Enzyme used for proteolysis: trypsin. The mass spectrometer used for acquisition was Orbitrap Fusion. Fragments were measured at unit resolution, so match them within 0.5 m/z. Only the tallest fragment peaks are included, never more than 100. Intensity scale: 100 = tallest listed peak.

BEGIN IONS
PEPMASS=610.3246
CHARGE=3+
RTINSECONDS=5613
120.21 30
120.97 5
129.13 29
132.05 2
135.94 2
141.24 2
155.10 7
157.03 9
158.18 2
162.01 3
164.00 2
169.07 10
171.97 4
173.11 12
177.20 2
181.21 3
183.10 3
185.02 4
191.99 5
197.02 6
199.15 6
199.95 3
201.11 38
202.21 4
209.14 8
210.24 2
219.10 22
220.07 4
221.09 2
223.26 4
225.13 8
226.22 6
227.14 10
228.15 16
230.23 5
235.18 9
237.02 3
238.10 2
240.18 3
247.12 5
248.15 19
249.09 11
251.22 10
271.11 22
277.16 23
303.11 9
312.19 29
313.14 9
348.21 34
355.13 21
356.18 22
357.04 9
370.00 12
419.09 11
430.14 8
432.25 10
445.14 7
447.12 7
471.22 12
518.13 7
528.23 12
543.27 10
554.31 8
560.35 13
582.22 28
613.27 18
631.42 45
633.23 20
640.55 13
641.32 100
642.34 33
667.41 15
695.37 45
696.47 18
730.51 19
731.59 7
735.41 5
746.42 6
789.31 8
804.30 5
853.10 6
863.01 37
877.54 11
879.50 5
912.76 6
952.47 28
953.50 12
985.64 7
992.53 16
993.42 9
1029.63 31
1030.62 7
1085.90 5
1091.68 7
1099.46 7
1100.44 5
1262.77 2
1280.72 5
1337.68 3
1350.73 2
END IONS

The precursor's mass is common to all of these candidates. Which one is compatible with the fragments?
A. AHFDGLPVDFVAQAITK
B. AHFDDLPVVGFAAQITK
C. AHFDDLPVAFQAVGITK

Choice A, AHFDGLPVDFVAQAITK. Match counts for b and y ions: 19 for A, 8 for B and 8 for C.

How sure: 99%
Peaks accounted for: immonium F 120.21; y1-H2O 129.13; b2 209.14; y2-H2O 230.23; y2 248.15; b3 356.18; b7++ 370.00; b8++ 419.09; y4 432.25; b4 471.22; b5 528.23; y5-NH3 543.27; y5 560.35; y6 631.42; b6 641.32; b6 isotope 642.34; y7 730.51; y7 isotope 731.59; y8 877.54; y16++ 879.50; b9 952.47; b9 isotope 953.50; y9 992.53; y9 isotope 993.42; y10 1091.68; b10 1099.46; b10 isotope 1100.44